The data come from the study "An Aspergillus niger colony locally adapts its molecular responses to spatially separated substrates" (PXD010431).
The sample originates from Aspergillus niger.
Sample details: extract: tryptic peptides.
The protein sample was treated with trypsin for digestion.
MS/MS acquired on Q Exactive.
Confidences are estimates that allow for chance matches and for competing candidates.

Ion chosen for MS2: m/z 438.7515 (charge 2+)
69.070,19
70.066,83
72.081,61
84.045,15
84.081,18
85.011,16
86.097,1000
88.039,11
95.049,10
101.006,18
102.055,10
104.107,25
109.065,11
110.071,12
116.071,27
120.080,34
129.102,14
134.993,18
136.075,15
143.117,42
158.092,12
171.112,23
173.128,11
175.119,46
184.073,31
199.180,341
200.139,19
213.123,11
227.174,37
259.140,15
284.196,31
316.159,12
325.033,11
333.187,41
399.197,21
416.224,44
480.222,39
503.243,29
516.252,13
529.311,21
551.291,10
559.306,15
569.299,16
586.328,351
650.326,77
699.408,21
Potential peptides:
#1 LIGLM(ox)GTR - 60%
#2 something else - 40%
Neutral mass: 875.488 Da
Matched peaks:
y1 +R: 175.12
y3 +GT: 333.19
y4 +M(ox): 480.22
y6 +GL: 650.33
b2 +LI: 227.17
b3 +G: 284.20
y1-NH3: 158.09
y2-NH3: 259.14
y3-NH3: 316.16
y4-CH4SO: 416.22
y5-CH4SO: 529.31
y6-CH4SO: 586.33
y7-CH4SO: 699.41
a2: 199.18
int. IG-CO: 143.12
int. IG: 171.11
Imm-L/I: 86.10